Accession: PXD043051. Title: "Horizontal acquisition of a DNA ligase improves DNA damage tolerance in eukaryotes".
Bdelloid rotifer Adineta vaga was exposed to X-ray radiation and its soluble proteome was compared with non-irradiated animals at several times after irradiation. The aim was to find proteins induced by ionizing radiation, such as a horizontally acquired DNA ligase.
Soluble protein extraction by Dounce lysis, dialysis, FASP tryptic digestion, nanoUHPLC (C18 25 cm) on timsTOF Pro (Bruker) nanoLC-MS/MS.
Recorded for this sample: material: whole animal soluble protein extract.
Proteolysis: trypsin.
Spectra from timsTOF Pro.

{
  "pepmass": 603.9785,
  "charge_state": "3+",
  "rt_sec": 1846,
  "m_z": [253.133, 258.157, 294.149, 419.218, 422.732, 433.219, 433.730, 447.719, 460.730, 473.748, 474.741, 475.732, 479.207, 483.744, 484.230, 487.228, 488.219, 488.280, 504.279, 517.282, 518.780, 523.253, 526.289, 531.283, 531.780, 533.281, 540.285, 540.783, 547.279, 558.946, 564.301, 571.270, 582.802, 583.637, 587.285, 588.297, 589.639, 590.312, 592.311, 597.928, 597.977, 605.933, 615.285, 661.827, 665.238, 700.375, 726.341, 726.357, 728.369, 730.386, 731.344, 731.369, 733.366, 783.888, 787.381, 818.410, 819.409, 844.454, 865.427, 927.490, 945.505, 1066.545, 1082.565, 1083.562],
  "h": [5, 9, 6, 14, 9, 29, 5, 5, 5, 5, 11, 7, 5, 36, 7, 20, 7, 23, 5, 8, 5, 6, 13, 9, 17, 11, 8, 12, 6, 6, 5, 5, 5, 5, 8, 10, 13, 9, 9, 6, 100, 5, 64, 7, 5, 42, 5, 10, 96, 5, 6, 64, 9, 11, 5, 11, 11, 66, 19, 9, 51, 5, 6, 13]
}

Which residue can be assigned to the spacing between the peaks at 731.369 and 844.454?
The interval measures 113.085 and matches leucine or isoleucine (L/I), residue mass 113.084.

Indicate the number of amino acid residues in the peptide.
15 amino acid residues.

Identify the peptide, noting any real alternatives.
TRDNQIHTLQDEIAR
ID confidence: 99%

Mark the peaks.
488.280 [y4]; 731.369 [y6 +QD]; 844.454 [y7 +L]; 422.732 [y7^2]; 945.505 [y8 +T]; 1082.565 [y9 +H]; 258.157 [b2 +TR]; 487.228 [b4 +DN]; 615.285 [b5 +Q]; 728.369 [b6 +I]; 865.427 [b7 +H]; 433.219 [b7^2]; 483.744 [b8^2 +T]; 540.285 [b9^2 +L]; 661.827 [b11^2 +QD]; 726.341 [b12^2 +E]; 818.410 [b14^2 +IA]; 927.490 [y8-H2O]; 474.741 [b8-H2O^2]; 531.283 [b9-H2O^2]; 531.780 [b9-NH3^2]; 700.375 [a6]; 597.977 [parent-H2O^3]

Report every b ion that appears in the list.
b2, b4, b5, b6, b7, b8, b9, b11, b12 and b14.

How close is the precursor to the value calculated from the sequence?
The theoretical m/z is 603.9783, which gives an error of +0.4 ppm.

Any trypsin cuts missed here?
1 in total, after R2.

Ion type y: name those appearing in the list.
y4, y6, y7, y8 and y9.